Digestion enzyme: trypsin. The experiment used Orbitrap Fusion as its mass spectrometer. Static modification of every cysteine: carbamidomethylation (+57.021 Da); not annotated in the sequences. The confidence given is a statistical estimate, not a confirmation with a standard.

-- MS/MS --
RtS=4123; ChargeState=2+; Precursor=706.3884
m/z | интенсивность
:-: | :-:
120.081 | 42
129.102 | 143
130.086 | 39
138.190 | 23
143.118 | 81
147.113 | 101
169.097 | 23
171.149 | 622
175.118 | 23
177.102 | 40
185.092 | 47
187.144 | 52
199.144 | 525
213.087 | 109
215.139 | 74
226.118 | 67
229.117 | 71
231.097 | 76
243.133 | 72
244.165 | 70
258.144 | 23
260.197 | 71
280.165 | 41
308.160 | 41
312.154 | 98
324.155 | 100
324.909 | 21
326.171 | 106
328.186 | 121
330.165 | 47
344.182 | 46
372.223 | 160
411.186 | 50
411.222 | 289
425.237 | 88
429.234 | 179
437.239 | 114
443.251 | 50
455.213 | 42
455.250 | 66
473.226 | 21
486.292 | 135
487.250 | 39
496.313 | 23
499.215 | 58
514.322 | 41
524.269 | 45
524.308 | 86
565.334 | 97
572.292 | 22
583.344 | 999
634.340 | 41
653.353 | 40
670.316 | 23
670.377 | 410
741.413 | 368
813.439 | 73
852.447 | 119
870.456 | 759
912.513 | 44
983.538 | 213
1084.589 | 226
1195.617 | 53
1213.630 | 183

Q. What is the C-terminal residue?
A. Lysine, written K.

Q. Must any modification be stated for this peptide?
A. No modifications to list.

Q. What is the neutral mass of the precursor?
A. 1410.762 Da; that is (m/z − 1.00728) times 2.

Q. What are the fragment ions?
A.
- 147.113: y1+ +K
- 260.197: y2+ +I
- 486.292: y4+ +PE
- 583.344: y5+ +P
- 670.377: y6+ +S
- 741.413: y7+ +A
- 870.456: y8+ +E
- 983.538: y9+ +I
- 1084.589: y10+ +T
- 1213.630: y11+ +E
- 199.144: b2+ +VV
- 328.186: b3+ +E
- 429.234: b4+ +T
- 129.102: y1-H2O+
- 130.086: y1-NH3+
- 565.334: y5-H2O+
- 852.447: y8-H2O+
- 1195.617: y11-H2O+
- 411.222: b4-H2O+
- 524.308: b5-H2O+
- 653.353: b6-H2O+
- 171.149: a2+
- 185.092: SP internal
- 187.144: TI-CO internal
- 213.087: ET-H2O internal
- 215.139: TI internal
- 229.117: VE internal
- 231.097: ET internal
- 243.133: IE internal
- 312.154: VET-H2O internal
- 324.155: PPE internal
- 326.171: ETI-H2O internal
- 330.165: VET internal
- 344.182: ETI internal
- 411.186: SPPE internal
- 437.239: PPEI internal
- 443.251: VETI internal
- 473.226: ETIE internal

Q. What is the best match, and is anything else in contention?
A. VVETIEASPPEIK
Probability correct: 99%

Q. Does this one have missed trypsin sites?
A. No, none.

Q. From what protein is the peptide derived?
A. Salt stress root protein RS1 (LOC123060814, A0A3B6EFP8), residues 53 to 65; number of other genes with the same peptide: 3.

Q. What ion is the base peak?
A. m/z 583.344 is assigned as y5+, that is, the last 5 residues (PPEIK), charge 1+.

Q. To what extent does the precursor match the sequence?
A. The theoretical m/z is 706.3876, which gives an error of +1.2 ppm.